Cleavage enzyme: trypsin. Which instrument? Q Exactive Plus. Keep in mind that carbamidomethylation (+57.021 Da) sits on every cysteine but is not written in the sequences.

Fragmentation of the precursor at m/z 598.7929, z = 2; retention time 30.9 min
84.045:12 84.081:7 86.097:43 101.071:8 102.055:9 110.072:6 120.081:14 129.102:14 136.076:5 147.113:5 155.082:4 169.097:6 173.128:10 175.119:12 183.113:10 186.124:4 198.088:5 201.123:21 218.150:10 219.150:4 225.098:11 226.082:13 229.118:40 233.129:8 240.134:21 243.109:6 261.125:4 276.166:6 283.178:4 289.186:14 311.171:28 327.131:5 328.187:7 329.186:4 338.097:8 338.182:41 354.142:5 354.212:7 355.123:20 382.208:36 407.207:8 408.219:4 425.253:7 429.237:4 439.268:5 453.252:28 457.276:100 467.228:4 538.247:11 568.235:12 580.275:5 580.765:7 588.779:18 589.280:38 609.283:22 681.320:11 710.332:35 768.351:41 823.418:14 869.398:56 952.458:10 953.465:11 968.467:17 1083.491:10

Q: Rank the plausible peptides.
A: LDVTSIDDYR
ID confidence: confident, 99%
Competing matches: none

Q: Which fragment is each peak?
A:
m/z 175.12: y1
m/z 338.18: y2
m/z 568.24: y4
m/z 681.32: y5
m/z 768.35: y6
m/z 869.40: y7
m/z 968.47: y8
m/z 1083.49: y9
m/z 229.12: b2
m/z 328.19: b3
m/z 429.24: b4
m/z 201.12: a2
m/z 86.10: imm(L/I)
m/z 136.08: imm(Y)
Probably mixed in: QNELTAMMTR, 2+, precursor 597.78. Ions: b2 243.11, y2 276.17, y3 407.21, y4 538.25, y5 609.28, y6 710.33, y7 823.42, y8 952.46